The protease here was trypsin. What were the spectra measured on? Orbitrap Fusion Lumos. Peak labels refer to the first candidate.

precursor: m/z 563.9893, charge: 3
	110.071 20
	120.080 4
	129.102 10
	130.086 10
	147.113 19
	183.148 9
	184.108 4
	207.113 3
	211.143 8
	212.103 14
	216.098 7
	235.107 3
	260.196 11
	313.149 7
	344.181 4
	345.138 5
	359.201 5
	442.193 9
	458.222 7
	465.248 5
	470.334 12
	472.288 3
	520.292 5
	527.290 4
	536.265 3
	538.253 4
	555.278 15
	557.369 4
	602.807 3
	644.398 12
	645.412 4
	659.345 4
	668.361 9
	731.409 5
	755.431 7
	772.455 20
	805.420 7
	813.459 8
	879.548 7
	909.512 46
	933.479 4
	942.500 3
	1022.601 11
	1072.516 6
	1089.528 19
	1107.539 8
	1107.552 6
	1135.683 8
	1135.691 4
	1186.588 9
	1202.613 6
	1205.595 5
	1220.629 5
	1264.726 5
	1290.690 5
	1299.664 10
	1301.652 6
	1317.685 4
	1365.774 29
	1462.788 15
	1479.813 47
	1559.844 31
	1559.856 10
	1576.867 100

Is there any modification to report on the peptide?
No, none.

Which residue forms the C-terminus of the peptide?
Lysine [K].

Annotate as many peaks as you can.
1576.867 -> y14; 1479.813 -> y13; 909.512 -> y8; 1559.844 -> y14-NH3; 1365.774 -> y12; 772.455 -> y7; 110.071 -> imm(H); 147.113 -> y1; 555.278 -> b5; 1462.788 -> y13-NH3; 212.103 -> int. PN; 470.334 -> y4; 644.398 -> y6; 260.196 -> y2; 1022.601 -> y9; 1299.664 -> b12-H2O; 129.102 -> y1-H2O; 130.086 -> y1-NH3; 668.361 -> b6; 442.193 -> int. PNTE; 183.148 -> a2; 211.143 -> b2; 1135.683 -> y10; 313.149 -> int. PNT; 755.431 -> y7-NH3; 216.098 -> int. NT; 458.222 -> int. NTEL; 1202.613 -> b11-H2O; 1264.726 -> y11; 345.138 -> int. NTE; 1220.629 -> b11; 731.409 -> y13-H2O++; 538.253 -> b5-NH3; 557.369 -> y5; 1317.685 -> b12; 344.181 -> int. TEL; 184.108 -> int. PN-CO; 659.345 -> b12++

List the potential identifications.
IPNTELIHQSSPLLK
Confidence: confident, 99%

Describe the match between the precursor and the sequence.
From the calculated m/z, 563.9893, an error of 0.0 ppm follows.

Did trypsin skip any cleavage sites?
No site was missed.

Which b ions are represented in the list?
b2, b5, b6, b11 and b12.